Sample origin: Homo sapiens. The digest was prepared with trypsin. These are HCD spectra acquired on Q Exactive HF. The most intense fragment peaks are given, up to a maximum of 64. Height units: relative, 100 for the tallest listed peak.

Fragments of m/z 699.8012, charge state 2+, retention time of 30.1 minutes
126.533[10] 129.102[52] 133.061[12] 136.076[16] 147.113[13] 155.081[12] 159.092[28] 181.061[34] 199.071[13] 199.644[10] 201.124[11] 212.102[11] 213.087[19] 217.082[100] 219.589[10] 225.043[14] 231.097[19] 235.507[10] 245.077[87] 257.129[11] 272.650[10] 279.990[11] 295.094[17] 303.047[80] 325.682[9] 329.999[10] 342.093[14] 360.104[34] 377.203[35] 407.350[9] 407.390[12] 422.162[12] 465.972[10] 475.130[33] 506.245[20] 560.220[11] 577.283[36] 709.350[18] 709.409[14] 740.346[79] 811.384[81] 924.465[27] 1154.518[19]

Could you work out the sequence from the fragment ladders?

The 2+ precursor ion, m/z 699.8012, has neutral mass 1397.588 Da.

From the C-terminus, the y series, with water plus one proton (19.018) as its origin:
y1 147.113: +128.095 = K
y3 377.203: +230.090 = a gap (could be E + T, or M + V, in either order)
y4 506.245: +129.042 = E
y5 577.283: +71.038 = A
y6 740.346: +163.063 = Y
y7 811.384: +71.038 = A
y8 924.465: +113.081 = L/I
y10 1154.518: +230.053 = tentatively D + D
Spacing between the final y ion and MH+: 244.08 = a gap (could be D + E, or M(+15.99) + P, in either order)

b ions: N-terminus first, starting mass one proton (1.007):
b2 245.077: +244.070 = a gap (could be D + E, or M(+15.99) + P, in either order)
b3 360.104: +115.027 = D
b4 475.130: +115.026 = D

Partial sequence: {244.070}DDLAYAE{230.090}K. Each L may be isoleucine.

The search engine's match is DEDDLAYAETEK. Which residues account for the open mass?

The gap of 244.070 is DE, calculated 244.070.
The gap of 230.090 is TE, calculated 230.090.
Peptide mass: 1397.583 Da (calculated).

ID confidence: very high
Annotated peaks: {"129.102": "y1-H2O", "136.076": "immonium Y", "147.113": "y1", "213.087": "internal ET-H2O", "217.082": "a2", "231.097": "internal ET", "245.077": "b2", "342.093": "b3-H2O", "360.104": "b3", "377.203": "y3", "475.130": "b4", "506.245": "y4", "577.283": "y5", "740.346": "y6", "811.384": "y7", "924.465": "y8", "1154.518": "y10"}